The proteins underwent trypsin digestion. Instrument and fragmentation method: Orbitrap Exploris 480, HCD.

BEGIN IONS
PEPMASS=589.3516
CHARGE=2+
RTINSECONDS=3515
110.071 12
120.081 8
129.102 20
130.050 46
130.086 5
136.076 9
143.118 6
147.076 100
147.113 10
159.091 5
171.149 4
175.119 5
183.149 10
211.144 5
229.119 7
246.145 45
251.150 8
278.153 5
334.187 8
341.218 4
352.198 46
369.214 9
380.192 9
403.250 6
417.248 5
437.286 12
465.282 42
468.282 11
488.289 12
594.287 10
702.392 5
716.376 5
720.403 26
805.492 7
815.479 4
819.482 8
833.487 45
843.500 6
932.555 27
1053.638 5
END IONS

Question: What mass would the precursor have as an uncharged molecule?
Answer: Applying (m/z − 1.00728) × 2 yields 1176.689 Da.

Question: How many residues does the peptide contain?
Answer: Length: 11 residues.

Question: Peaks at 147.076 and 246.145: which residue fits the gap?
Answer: The interval measures 99.069 and matches valine (V), residue mass 99.068.

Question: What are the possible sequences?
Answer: ITHLPTGIVVQ, near certain, 99%

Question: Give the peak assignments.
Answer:
m/z 110.071: imm. H
m/z 130.050: y1-NH3
m/z 147.076: y1
m/z 183.149: internal LP-CO
m/z 211.144: internal LP
m/z 229.119: y2-NH3
m/z 246.145: y2
m/z 251.150: internal HL
m/z 334.187: b3-H2O
m/z 352.198: b3
m/z 369.214: internal LPTG
m/z 417.248: b8²⁺
m/z 437.286: a4
m/z 465.282: b4
m/z 468.282: internal PTGIV
m/z 702.392: b7-H2O
m/z 720.403: b7
m/z 805.492: a8
m/z 815.479: b8-H2O
m/z 833.487: b8
m/z 932.555: b9